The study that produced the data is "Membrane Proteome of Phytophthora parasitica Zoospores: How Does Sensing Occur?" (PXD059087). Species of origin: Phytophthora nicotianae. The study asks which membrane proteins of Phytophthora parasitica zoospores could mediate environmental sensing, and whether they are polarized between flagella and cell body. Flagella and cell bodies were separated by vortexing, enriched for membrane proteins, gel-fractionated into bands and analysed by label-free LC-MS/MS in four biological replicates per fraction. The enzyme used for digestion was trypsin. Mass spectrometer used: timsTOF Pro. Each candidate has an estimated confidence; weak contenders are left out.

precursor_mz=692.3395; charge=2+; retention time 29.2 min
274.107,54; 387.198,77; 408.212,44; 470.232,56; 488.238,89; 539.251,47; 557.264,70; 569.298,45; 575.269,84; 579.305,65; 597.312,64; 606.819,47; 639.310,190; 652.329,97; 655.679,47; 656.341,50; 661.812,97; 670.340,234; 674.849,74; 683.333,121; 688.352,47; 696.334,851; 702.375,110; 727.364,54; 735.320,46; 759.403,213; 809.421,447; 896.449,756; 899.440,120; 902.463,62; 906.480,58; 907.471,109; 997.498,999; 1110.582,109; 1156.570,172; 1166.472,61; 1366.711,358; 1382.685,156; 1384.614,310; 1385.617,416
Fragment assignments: b3 = 274.107, b5-H2O = 470.232, b5 = 488.238, b6-H2O = 557.264, b6 = 575.269, y11-H2O++ = 597.312, y5 = 639.310, b7-H2O = 670.340, precursor-H2O++ = 683.333, b7 = 688.352, y6 = 696.334, b8-H2O = 727.364, y7 = 809.421, y8 = 896.449, y9 = 997.498, y10 = 1110.582
Best hit: DGTLTSLGFESTR
Conf.: confident
Modifications: none; Calculated mass: 1382.6678 Da; Precursor mass error: -2.4 ppm; Share of listed intensity explained: 59%; Bond coverage: 6 of 12